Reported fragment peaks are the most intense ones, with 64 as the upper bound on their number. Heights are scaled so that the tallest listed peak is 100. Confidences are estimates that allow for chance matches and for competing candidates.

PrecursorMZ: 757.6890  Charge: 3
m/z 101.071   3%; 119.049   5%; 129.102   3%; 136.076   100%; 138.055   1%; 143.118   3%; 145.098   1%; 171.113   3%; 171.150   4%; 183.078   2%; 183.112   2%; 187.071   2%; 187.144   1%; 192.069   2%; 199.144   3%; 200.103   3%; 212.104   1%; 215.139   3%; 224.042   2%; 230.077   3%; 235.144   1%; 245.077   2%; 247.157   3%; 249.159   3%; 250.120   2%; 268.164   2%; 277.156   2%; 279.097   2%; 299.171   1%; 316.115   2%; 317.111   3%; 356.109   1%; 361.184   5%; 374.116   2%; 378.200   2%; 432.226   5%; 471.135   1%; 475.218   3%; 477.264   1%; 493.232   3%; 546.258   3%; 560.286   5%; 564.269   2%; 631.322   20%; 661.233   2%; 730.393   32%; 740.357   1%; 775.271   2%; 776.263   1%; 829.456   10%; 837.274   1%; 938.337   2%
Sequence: IDYLTADEEDNYVVAQAN[+0.9840]AR - 0.85; other - 0.15
Modified residues: deamidation on N18
Chemical formula: C97H147N25O38
Protein match: DNA-directed RNA polymerase subunit beta (rpoB, P37870)
Organism: Bacillus subtilis
Stretches of unproven order: I1-D7, E8-Y12, N18-R20
Matched peaks: 361.184 [y3], 432.226 [y4], 560.286 [y5], 631.322 [y6], 730.393 [y7], 829.456 [y8], 740.357 [y13++], 143.118 [int. VA-CO], 171.113 [int. VA], 171.150 [int. VV-CO], 199.144 [int. VV], 277.156 [int. YL], 316.115 [int. ADE], 493.232 [int. DYLT], 101.071 [imm(Q)], 136.076 [imm(Y)]

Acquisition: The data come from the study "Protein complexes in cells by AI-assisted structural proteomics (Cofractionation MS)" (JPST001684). The sample originates from Bacillus subtilis subsp. subtilis str. 168. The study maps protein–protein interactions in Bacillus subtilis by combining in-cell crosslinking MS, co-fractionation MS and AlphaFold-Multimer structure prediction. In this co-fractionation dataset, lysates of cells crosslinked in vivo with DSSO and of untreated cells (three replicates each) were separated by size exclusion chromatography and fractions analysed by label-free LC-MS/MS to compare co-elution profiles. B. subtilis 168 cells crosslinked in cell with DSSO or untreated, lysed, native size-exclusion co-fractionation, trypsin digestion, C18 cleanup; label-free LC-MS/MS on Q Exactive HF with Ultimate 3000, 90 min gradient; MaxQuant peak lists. The sample: strain: 168. The proteins were cleaved with trypsin.